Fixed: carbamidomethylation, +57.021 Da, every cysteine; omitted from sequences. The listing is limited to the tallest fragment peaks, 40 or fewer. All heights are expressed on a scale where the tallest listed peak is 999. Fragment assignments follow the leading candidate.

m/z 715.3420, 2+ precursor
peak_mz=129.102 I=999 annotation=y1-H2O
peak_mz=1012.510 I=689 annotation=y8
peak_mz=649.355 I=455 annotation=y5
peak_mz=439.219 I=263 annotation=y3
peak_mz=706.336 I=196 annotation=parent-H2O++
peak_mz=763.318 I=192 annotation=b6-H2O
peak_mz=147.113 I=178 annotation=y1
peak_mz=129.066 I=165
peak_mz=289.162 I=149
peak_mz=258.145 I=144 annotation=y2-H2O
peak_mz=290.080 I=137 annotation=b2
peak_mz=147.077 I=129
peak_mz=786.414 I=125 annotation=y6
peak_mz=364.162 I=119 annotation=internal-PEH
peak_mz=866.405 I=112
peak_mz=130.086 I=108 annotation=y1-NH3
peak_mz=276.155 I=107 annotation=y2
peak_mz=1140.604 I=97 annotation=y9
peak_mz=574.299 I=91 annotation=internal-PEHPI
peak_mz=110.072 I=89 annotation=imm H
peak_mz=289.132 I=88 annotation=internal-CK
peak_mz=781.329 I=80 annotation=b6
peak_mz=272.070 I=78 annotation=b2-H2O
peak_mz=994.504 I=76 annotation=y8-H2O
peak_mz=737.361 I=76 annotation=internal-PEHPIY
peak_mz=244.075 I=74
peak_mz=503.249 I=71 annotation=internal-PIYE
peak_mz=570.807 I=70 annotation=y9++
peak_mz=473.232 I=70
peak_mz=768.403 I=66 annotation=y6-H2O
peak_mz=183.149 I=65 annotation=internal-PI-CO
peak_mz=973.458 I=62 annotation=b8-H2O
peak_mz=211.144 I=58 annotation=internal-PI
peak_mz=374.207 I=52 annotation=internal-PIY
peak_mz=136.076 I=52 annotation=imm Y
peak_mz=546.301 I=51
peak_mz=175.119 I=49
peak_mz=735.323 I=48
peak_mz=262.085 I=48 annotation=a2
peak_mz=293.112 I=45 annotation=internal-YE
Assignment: ECKPEHPIYEK
Confidence: firm
Runners-up: none
Chemical formula: C63H96N16O20S
Calculated monoisotopic mass: 1428.6708 Da
Share of listed intensity explained: 85%

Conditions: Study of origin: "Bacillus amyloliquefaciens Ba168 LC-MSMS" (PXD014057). This sample is of Bacillus amyloliquefaciens origin. Shotgun proteomic profiling of the secreted proteins of the biocontrol strain Bacillus amyloliquefaciens Ba168 to identify antimicrobial proteins active against apple blue mold (Penicillium expansum). A single culture supernatant protein sample was analysed; no comparative groups. Recorded for this sample: strain: Ba168 (CGMCC 6462); material: culture supernatant proteins; medium: inorganic nitrogen medium (glucose, ammonium sulfate); time: 72 h; extract: ammonium sulfate precipitate, tryptic digest. Peptides were generated by digestion with trypsin. Acquisition instrument: Q Exactive.